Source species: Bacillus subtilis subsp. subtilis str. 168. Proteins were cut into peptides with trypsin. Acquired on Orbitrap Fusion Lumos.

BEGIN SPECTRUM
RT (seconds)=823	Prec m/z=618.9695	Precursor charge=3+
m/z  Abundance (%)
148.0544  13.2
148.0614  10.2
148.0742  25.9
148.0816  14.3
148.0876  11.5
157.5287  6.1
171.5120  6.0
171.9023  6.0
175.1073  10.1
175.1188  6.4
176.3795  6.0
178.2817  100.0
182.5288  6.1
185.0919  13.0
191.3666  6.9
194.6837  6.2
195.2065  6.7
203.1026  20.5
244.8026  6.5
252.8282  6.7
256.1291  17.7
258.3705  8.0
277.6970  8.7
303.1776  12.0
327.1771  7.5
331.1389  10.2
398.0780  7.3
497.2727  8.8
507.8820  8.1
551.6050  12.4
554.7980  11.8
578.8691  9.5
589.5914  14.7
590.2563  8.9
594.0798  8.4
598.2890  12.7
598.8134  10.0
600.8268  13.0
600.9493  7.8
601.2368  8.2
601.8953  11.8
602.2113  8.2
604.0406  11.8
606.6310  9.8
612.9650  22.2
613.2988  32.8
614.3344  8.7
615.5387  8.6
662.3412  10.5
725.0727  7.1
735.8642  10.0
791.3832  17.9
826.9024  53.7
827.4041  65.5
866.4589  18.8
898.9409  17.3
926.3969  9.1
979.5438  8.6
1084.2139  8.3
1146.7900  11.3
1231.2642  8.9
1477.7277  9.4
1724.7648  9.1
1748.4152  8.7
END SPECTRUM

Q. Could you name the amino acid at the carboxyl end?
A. Residue: arginine (R).

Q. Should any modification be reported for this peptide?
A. Nope.

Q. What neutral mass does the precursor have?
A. 1853.887 Da. Working: subtract the proton mass 1.00728 from the m/z, then multiply by 3.

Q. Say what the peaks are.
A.
175.1188: y1
303.1776: y2
327.1771: y5++
866.4589: y8
979.5438: y9
554.7980: y10++
662.3412: y12++
791.3832: y14++
826.9024: y15++
551.6050: y15+++
203.1026: b2
185.0919: b2-H2O
256.1291: b3-H2O
175.1073: a2
612.9650: precursor-H2O+++
613.2988: precursor-NH3+++
827.4041: y15++ isotope

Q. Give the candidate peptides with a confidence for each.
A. TTAEEQSEIGGVNVHQR [almost certain]